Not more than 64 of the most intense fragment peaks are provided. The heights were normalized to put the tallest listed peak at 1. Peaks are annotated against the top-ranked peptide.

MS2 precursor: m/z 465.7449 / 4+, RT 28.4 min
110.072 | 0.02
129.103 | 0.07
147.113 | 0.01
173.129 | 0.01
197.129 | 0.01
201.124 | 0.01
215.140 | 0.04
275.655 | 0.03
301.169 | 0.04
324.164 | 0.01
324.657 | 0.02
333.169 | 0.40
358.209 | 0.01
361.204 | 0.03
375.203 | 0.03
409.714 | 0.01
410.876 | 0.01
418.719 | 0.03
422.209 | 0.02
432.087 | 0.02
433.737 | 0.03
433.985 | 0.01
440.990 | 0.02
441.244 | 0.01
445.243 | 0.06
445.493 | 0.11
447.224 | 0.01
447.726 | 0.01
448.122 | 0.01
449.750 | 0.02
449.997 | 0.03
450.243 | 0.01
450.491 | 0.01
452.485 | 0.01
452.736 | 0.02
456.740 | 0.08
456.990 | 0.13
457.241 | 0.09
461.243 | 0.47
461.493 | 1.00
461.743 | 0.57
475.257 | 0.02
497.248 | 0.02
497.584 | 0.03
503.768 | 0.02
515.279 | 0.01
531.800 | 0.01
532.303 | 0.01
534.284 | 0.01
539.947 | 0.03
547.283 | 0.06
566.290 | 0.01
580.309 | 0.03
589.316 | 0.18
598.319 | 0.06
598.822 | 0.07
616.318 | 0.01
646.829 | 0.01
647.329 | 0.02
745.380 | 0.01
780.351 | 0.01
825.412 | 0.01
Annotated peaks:
147.113  y1
422.209  y3
275.655  y4^2+
333.169  y5^2+
780.351  y6
447.224  y7^2+
503.768  y8^2+
547.283  y9^2+
410.876  y10^3+
497.248  y13^3+
539.947  y14^3+
598.319  b11^2+
129.103  y1-H2O
358.209  y3-CH4SO
301.169  y5-CH4SO^2+
324.164  y5-H2O^2+
324.657  y5-NH3^2+
515.279  y9-CH4SO^2+
375.203  b7-H2O^2+
418.719  b8-H2O^2+
475.257  b9-H2O^2+
531.800  b10-H2O^2+
589.316  b11-H2O^2+
646.829  b12-H2O^2+
215.140  a2
461.243  precursor-H2O^4+
173.129  SL-CO internal
201.124  SL internal
110.072  immonium H
447.726  y7^2+ isotope
461.493  precursor-H2O^4+ isotope
461.743  precursor-H2O^4+ 2nd isotope
497.584  y13^3+ isotope
532.303  b10-H2O^2+ isotope
598.822  b11^2+ isotope
647.329  b12-H2O^2+ isotope
Sequences that fit:
1. ELKGTTHSLLDDKM(+15.99)QK (0.99)
Molecular formula: C78H134N22O28S | Calculated monoisotopic mass: 1858.9459 Da | Precursor mass error: +2.5 ppm | Backbone bonds with an ion: 11 of 15 | Source protein: Regulator of G-protein signaling 1 (RGS1, Q08116) | Residues: 25-40 | Species: Homo sapiens | Neutral mass: 1858.950 Da | Order not shown by the fragments: E1-L2, G4-T6, M14-Q15

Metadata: Sample origin: Homo sapiens. Cleaved with trypsin. Fragmentation technique: HCD.